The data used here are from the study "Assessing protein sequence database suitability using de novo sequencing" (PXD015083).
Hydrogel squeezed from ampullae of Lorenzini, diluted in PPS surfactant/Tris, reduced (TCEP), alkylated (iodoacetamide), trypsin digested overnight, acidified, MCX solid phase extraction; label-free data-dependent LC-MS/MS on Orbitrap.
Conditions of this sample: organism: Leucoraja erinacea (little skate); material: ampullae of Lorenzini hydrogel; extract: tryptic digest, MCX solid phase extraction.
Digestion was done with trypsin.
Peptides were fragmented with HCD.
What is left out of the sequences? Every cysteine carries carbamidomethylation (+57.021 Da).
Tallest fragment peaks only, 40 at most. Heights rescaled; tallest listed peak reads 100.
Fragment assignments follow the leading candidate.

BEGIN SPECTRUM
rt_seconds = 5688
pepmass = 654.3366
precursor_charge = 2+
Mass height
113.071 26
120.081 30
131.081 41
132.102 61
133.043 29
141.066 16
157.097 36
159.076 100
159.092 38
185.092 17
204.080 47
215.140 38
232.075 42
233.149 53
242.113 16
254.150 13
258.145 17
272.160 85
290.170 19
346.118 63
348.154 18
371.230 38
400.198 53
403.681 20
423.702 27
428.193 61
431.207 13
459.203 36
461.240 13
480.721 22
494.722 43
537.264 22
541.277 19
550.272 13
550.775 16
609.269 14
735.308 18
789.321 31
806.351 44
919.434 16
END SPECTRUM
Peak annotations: imm F (120.08); internal GT-CO (131.08); y1+ (132.10); a1+ (133.04); internal GT-H2O (141.07); internal VG (157.10); internal GT (159.08); a2+ (204.08); y2-H2O+ (215.14); b2+ (232.08); y2+ (233.15); internal VGT (258.15); y3-H2O+ (272.16); y3+ (290.17); b3+ (346.12); internal FEA (348.15); y4-H2O+ (371.23); a4+ (431.21); b4+ (459.20); internal LFEA (461.24); b6+ (735.31); b7-NH3+ (789.32); b7+ (806.35); b8+ (919.43)
Best match: CANLFEALVGTL
Conf.: confident, 99%
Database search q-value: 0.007